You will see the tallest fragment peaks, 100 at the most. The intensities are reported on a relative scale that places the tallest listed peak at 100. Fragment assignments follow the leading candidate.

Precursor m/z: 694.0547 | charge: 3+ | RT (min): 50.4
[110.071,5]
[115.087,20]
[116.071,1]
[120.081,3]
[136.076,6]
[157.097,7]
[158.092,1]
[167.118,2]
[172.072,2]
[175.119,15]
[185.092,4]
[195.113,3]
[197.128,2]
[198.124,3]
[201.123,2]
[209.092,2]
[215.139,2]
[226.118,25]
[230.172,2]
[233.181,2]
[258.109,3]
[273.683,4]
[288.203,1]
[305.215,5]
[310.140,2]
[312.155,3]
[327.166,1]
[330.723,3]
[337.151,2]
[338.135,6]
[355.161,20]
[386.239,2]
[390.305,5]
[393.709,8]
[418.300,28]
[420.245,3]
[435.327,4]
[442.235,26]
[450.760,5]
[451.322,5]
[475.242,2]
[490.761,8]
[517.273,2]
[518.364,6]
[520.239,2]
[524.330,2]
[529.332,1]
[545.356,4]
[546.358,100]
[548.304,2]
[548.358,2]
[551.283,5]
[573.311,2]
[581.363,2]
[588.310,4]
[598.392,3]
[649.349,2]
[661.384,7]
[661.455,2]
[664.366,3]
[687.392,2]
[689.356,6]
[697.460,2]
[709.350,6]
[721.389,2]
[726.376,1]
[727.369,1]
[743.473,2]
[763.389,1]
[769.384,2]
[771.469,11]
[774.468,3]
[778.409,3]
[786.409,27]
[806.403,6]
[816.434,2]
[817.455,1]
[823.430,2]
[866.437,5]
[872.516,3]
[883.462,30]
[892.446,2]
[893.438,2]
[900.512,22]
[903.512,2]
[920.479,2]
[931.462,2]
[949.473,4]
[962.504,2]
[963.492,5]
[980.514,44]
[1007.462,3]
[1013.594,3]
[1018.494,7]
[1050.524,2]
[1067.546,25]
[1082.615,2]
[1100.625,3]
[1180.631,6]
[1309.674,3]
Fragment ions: y(1) = 175.119, y(4) = 517.273, y(5) = 588.310, y(6) = 689.356, y(7) = 786.409, y(7)^2+ = 393.709, y(8) = 883.462, y(8)^2+ = 442.235, y(9) = 980.514, y(9)^2+ = 490.761, y(10) = 1067.546, y(11) = 1180.631, y(12) = 1309.674, b(1) = 418.300, b(2) = 546.358, b(4) = 771.469, b(5) = 900.512, b(6) = 1013.594, b(7) = 1100.625, y(1)-NH3 = 158.092, y(7)-NH3 = 769.384, y(8)-NH3 = 866.437, y(9)-H2O = 962.504, y(9)-NH3 = 963.492, y(10)-NH3 = 1050.524, b(2)-NH3 = 529.332, b(7)-H2O = 1082.615, a(1) = 390.305, a(2) = 518.364, a(4) = 743.473, a(5) = 872.516, int. SP-CO = 157.097, int. PP-CO = 167.118, int. SP = 185.092, int. PP = 195.113, int. QP-CO = 198.124, int. IS = 201.123, int. QP = 226.118, int. QE = 258.109, int. PQE-H2O = 337.151, int. PQE = 355.161, intact tag = 305.215
Interpretation: [TMTpro]-LQPQEISPPPTANLDR, probability 99%
PTMs: a TMTpro tag on the N-terminus | Elemental formula: C85[13C]7H151N23[15N]2O29 | Monoisotopic mass: 2079.1285 Da | Precursor mass error: +6.6 ppm | Bonds covered: 12 of 15 | Residues the ladder does not order: P3-Q4, N13-D15

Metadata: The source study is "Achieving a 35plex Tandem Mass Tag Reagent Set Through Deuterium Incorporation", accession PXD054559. The origin of the sample is Homo sapiens. Conditions of this sample: material: cells. Proteolysis: trypsin. Method used for fragmentation: HCD.